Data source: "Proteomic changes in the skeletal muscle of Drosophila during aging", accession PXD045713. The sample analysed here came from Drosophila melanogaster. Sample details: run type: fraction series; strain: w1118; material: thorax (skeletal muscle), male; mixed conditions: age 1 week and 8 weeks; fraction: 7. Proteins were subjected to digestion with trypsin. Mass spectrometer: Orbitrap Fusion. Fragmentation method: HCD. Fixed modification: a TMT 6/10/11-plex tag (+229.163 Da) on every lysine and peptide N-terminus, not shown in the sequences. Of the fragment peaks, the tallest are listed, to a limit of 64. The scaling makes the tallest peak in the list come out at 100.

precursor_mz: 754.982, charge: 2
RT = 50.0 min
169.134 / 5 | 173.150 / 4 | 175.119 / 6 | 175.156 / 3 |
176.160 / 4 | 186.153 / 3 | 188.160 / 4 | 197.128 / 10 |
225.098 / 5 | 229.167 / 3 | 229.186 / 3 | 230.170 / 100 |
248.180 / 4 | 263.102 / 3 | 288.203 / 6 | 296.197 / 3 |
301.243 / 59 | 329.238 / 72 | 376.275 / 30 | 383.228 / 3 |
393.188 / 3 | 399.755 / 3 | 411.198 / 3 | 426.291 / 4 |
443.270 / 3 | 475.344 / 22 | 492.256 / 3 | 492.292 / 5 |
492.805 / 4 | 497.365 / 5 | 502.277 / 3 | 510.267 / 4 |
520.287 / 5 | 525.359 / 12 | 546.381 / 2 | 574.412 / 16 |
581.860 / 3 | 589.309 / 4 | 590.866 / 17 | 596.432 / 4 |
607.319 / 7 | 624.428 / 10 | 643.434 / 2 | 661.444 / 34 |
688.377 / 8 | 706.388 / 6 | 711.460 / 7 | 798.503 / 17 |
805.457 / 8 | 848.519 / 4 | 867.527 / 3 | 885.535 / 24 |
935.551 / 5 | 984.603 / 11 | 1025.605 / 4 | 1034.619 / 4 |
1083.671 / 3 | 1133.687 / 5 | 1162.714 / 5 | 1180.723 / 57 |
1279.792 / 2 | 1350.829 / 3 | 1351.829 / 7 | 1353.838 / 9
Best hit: VPVVSHSVVK (prob. 99%)
Cleavages seen: 9 of 9 | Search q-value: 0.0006 | Source protein: HL02234p (Vajk3, Q9V3Z9) | Location: 238-247 | Protein's organism: Drosophila melanogaster | Order not fixed by the main ion series: none
Peak labels: 169.134 internal-PV-28, 197.128 internal-PV, 225.098 internal-SH, 230.170 tag ion, 296.197 internal-PVV, 301.243 a1, 329.238 b1, 376.275 y1, 383.228 internal-PVVS, 399.755 y5(2+), 411.198 internal-VSHS, 426.291 b2, 443.270 y6(2+), 475.344 y2, 492.805 y7(2+), 497.365 a3, 520.287 internal-PVVSH, 525.359 b3, 574.412 y3, 581.860 y9-18(2+), 590.866 y9(2+), 596.432 a4, 607.319 internal-PVVSHS, 624.428 b4, 643.434 y4-18, 661.444 y4, 711.460 b5, 798.503 y5, 848.519 b6, 867.527 y6-18, 885.535 y6, 935.551 b7, 984.603 y7, 1034.619 b8, 1083.671 y8, 1133.687 b9, 1162.714 y9-18, 1180.723 y9